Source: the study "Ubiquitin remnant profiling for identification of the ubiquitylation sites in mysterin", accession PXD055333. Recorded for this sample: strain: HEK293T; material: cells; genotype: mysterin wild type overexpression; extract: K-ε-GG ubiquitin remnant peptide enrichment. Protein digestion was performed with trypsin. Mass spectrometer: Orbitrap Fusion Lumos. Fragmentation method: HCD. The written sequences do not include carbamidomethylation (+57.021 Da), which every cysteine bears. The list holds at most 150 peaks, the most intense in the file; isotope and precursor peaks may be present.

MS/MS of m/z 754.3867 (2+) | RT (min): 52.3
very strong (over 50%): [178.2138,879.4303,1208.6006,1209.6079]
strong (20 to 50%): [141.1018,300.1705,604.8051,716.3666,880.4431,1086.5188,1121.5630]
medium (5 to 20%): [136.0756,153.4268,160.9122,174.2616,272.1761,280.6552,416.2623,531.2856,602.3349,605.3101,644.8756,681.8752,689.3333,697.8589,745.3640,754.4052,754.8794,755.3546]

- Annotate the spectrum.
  [(416.2623, "y3 +QIR"), (531.2856, "y4 +D"), (716.3666, "y6 +NA"), (879.4303, "y7 +Y"), (1121.5630, "y8 +K(gg)"), (1208.6006, "y9 +S"), (604.8051, "y9^2+"), (300.1705, "b2 +LW"), (689.3333, "y10-NH3^2+"), (272.1761, "a2"), (136.0756, "Imm-Y"), (605.3101, "y9^2+ 13C"), (1209.6079, "y9 13C")]

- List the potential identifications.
  LWSK(gg)YNADQIR
Estimated probability: 99%

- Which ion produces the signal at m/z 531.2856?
  The m/z 531.2856 peak is y4, meaning the last 4 residues (DQIR), charge 1+.

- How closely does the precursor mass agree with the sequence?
  Calculated m/z 754.3862 implies an error of +0.6 ppm.

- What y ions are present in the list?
  y3, y4, y6, y7, y8 and y9.

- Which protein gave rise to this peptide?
  Ubiquitin-protein ligase E3A (UBE3A, Q05086), residues 327 to 337.